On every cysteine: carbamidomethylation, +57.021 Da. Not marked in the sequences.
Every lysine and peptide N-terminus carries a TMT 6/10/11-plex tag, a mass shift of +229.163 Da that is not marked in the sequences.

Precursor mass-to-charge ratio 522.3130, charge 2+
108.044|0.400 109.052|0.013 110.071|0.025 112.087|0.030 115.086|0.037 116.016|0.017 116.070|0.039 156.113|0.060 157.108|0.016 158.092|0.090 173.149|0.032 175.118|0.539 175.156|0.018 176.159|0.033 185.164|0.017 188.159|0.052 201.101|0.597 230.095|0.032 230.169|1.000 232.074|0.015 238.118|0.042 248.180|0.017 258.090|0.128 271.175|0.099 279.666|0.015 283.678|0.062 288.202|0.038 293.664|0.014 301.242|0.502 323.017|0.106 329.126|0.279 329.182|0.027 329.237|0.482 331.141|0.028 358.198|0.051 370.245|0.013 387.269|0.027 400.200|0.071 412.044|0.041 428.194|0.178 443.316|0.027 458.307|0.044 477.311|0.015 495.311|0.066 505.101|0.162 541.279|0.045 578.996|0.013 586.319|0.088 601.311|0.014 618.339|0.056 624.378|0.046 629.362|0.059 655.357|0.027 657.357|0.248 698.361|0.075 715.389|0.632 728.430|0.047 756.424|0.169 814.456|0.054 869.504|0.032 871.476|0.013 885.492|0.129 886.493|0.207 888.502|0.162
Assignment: VPCAVLR
Posterior probability: 99%
Chemical formula: C43[13C]4H83N12[15N]O11S | Monoisotopic mass: 1042.6160 Da | Mass error: -4.4 ppm | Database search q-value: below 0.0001 | Protein match: Protein THEM6 (Them6, Q80ZW2) | Residues: 27-33 | Protein's organism: Mus musculus | Precursor neutral mass: 1042.611 Da
Peaks accounted for: 112.087 is immonium R-NH3; 157.108 is y1-H2O+; 158.092 is y1-NH3+; 175.118 is y1+; 230.095 is PC-CO internal; 230.169 is intact tag; 232.074 is CA internal; 258.090 is PC internal; 271.175 is y2-NH3+; 288.202 is y2+; 301.242 is a1+; 329.126 is PCA internal; 329.237 is b1+; 331.141 is CAV internal; 358.198 is y6++; 370.245 is y3-NH3+; 387.269 is y3+; 428.194 is PCAV internal; 458.307 is y4+; 541.279 is PCAVL internal; 586.319 is b3+; 601.311 is y5-NH3+; 618.339 is y5+; 629.362 is a4+; 657.357 is b4+; 698.361 is y6-NH3+; 715.389 is y6+; 728.430 is a5+; 756.424 is b5+; 869.504 is b6+

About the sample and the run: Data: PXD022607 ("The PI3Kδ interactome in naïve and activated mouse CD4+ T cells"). Species sampled: Mus musculus. Sample conditions: material: CD4+ T cell blasts; extract: streptavidin affinity purification; mixed: p110δ-AviTag vs control pull-down, unstimulated vs TCR-stimulated. Peptides were produced with trypsin as the protease. Fragmentation by HCD; spectra measured on Q Exactive Plus.